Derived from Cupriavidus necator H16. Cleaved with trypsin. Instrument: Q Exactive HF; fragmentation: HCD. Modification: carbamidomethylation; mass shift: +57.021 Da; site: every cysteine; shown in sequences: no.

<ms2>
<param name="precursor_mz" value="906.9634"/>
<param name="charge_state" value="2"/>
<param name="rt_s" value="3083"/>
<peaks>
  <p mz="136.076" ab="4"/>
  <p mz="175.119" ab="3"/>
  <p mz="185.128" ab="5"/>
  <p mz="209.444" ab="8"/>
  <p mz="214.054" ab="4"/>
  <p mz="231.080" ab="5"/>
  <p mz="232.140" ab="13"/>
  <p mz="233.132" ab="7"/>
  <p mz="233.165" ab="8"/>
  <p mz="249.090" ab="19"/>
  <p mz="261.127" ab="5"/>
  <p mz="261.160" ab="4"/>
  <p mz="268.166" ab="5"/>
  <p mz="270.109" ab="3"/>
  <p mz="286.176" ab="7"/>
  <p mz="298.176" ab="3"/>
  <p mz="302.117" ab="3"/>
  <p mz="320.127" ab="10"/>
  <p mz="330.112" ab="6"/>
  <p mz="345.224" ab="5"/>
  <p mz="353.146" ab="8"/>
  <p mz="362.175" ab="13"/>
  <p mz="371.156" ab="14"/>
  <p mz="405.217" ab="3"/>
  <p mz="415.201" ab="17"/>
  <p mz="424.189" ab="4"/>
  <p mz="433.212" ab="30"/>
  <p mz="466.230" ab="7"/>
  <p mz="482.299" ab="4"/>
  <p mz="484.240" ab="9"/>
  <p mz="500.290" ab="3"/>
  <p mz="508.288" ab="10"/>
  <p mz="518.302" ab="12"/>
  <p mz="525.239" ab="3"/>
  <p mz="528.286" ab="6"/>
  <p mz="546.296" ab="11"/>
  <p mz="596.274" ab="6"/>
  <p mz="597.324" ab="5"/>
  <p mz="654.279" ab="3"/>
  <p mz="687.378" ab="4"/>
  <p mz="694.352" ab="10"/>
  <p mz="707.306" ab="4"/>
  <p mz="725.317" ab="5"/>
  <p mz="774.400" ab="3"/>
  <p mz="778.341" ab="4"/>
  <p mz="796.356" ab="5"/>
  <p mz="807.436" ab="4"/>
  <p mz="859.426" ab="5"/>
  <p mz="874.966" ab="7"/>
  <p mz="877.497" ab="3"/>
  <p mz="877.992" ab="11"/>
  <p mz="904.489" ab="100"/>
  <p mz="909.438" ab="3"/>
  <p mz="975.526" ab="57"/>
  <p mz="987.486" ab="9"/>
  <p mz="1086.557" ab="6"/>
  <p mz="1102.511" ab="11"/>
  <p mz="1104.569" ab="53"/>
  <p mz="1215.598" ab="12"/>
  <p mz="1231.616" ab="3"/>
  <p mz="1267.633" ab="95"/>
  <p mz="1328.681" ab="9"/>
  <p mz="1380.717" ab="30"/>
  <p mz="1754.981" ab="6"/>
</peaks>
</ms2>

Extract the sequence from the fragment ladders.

Precursor at m/z 906.9634 and 2+, hence neutral mass 1811.912 Da.

y-ion ladder, read starting at the C-terminus, from H2O plus a proton (19.018):
y1 175.119: +156.101 = R
y2 232.140: +57.021 = G
y3 345.224: +113.084 = L/I
y4 508.288: +163.064 = Y
y 694.352: +186.064 = a gap, perhaps W, or A + D, or E + G
y 807.436: +113.084 = L/I
y 904.489: +97.053 = P
y 975.526: +71.037 = A
y 1104.569: +129.043 = E
y 1267.633: +163.064 = Y
y 1380.717: +113.084 = L/I
What remains between the final y ion and the whole peptide (MH+)? 432.20 = a gap, left open

With a proton (1.007) as the starting point, the b ladder from the N-terminus reads:
b2 185.128: +184.121 = a gap, perhaps A + L/I
b3 286.176: +101.048 = T
b4 433.212: +147.036 = M(+15.99)
b5 546.296: +113.084 = L/I
b 909.438: +363.142 = a gap, left open

Reading, N- to C-terminus: [184.121 Da]TM[Oxidation]LYEAPL[186.064 Da]YLGR (unresolved stretches are given as masses). Any L could be I.

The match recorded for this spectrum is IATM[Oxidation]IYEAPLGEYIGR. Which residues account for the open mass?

- IA: calculated 184.121, observed 184.121
- GE: calculated 186.064, observed 186.064
Total: 1811.913 Da calculated, 1811.912 Da from the precursor.

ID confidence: 99%
Matched peaks:
| m/z | ion |
|---|---|
| 904.489 | y8 |
| 1267.633 | y11 |
| 975.526 | y9 |
| 1104.569 | y10 |
| 433.212 | b4 |
| 1380.717 | y12 |
| 249.090 | internal TM[Oxidation] |
| 415.201 | b4-H2O |
| 232.140 | y2 |
| 362.175 | internal TM[Oxidation]I |
| 518.302 | a5 |
| 546.296 | b5 |
| 320.127 | internal ATM[Oxidation] |
| 508.288 | y4 |
| 694.352 | y6 |
| 286.176 | b3 |
| 233.132 | internal M[Oxidation]I-CO |
| 874.966 | parent-CH4SO++ |
| 528.286 | b5-H2O |
| 1086.557 | y10-H2O |
| 231.080 | internal TM[Oxidation]-H2O |
| 185.128 | b2 |
| 261.127 | internal M[Oxidation]I |
| 268.166 | b3-H2O |
| 345.224 | y3 |
| 482.299 | b5-CH4SO |
| 424.189 | internal M[Oxidation]IY |
| 807.436 | y7 |
| 136.076 | immonium Y |
| 302.117 | internal ATM[Oxidation]-H2O |
| 175.119 | y1 |
| 774.400 | b7-CH4SO |
| 405.217 | a4 |
| 525.239 | internal TM[Oxidation]IY |
| 909.438 | b8 |